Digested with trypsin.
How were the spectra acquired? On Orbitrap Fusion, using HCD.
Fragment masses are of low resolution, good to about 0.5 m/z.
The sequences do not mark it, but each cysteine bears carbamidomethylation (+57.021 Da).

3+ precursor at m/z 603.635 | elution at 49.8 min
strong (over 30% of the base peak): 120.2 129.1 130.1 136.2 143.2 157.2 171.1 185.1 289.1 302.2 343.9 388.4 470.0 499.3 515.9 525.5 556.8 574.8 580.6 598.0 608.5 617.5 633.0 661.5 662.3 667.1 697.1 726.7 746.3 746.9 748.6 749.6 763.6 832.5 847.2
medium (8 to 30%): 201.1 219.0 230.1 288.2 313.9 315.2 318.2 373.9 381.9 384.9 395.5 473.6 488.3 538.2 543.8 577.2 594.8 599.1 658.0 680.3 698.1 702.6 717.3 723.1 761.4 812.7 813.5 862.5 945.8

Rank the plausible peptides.
SPEYVEELVTHHVGGR, 0.99

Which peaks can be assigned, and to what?
m/z 289.1: y3
m/z 388.4: y4
m/z 525.5: y5
m/z 763.6: y7
m/z 862.5: y8
m/z 488.3: y9(2+)
m/z 617.5: y11(2+)
m/z 667.1: y12(2+)
m/z 748.6: y13(2+)
m/z 185.1: b2
m/z 658.0: y12-H2O(2+)
m/z 702.6: b12-H2O(2+)
m/z 157.2: a2 or y1-H2O
m/z 598.0: parent-H2O(3+)
m/z 136.2: Y immonium

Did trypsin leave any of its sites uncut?
No, none.